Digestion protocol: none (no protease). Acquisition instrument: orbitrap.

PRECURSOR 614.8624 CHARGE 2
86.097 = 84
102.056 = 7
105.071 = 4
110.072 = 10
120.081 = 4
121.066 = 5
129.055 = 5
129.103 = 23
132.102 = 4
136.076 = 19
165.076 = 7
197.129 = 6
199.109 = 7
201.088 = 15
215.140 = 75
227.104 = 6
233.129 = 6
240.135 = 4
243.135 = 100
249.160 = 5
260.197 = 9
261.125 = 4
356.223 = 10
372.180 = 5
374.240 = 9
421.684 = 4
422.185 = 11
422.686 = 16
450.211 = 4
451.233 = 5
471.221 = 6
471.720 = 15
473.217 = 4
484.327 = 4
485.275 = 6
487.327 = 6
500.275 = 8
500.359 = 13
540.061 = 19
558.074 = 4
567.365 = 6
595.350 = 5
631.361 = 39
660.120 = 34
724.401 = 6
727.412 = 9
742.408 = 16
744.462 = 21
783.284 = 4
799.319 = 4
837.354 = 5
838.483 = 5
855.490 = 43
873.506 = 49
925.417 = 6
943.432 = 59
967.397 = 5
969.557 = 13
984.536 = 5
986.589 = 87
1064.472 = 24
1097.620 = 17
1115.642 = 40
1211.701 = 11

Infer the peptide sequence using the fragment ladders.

The precursor ion (m/z 614.8624, charge 2+) has a neutral mass of 1227.710 Da.

For the y series, read from the C-terminus and start from water plus a proton (19.018):
y1 132.102: +113.084 = L/I
y2 260.197: +128.095 = K
y3 374.240: +114.043 = N
y4 487.327: +113.087 = L/I
y6 744.462: +257.135 = a gap that could be A + W, or E + K, or R + T
y7 873.506: +129.044 = E
y8 986.589: +113.083 = L/I
y9 1115.642: +129.053 = E
What is left from the last y ion to MH+: 113.08 = L/I

The b-ion series, read from the N-terminus, with a start of 1.007 (one proton):
b2 243.135: +242.128 = a gap that could be E + L/I, or K + N
b3 356.223: +113.088 = L/I
b 742.408: +386.185 = an open gap
b 855.490: +113.082 = L/I
b 1097.620: +242.130 = a gap that could be E + L/I, or K + N
Remainder from the last b ion to MH+ minus water: 113.09 = L/I

Sequence with mass gaps: LELE[257.135 Da]LNKL. Any L could be I.

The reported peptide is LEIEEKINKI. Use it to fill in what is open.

257.135 Da is EK, whose residues add up to 257.138.
Peptide mass: 1227.707 Da (calculated).

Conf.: highly likely
Assigned peaks:
Imm-L/I	86.097
Imm-E	102.056
y1	132.102
a2	215.140
b2	243.135
y2	260.197
b3	356.223
internal-EIE	372.180
y3	374.240
internal-KINK	484.327
b8^2	485.275
y4	487.327
internal-IEEK	500.275
b6-H2O	724.401
b6	742.408
y6	744.462
b7	855.490
y7	873.506
y8-NH3	969.557
y8	986.589
b9	1097.620
y9	1115.642